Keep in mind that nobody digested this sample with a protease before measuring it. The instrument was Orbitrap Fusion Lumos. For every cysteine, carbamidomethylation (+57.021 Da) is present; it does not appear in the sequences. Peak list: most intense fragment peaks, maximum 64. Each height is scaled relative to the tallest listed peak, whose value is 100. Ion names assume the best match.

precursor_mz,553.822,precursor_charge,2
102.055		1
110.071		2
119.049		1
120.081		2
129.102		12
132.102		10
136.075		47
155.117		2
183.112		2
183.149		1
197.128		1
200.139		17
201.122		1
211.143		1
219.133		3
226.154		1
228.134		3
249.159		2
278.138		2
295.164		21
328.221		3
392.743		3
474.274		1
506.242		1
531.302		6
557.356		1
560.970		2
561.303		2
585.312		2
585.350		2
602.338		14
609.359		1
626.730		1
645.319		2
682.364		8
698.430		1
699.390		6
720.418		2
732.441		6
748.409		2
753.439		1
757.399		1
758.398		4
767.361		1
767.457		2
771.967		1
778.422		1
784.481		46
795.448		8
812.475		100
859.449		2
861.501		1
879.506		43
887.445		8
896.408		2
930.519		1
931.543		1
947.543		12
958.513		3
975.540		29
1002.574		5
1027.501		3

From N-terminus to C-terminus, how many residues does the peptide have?
Residues: 9.

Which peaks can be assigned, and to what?
812.475 b7, 136.075 immonium Y, 784.481 a7, 879.506 y7, 975.540 b8, 295.164 y2, 200.139 a2, 602.338 b5, 947.543 a8, 132.102 y1, 682.364 b6-17, 795.448 b7-17, 699.390 b6, 732.441 y6, 531.302 b4, 228.134 b2, 958.513 b8-17, 120.081 immonium F, 585.312 b5-17, 183.149 internal PI-28, 211.143 internal PI

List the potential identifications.
* NLFRAPIYL, 99%

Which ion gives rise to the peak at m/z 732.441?
The ion at m/z 732.441 is y6, corresponding to the last 6 residues (RAPIYL), charge 1+.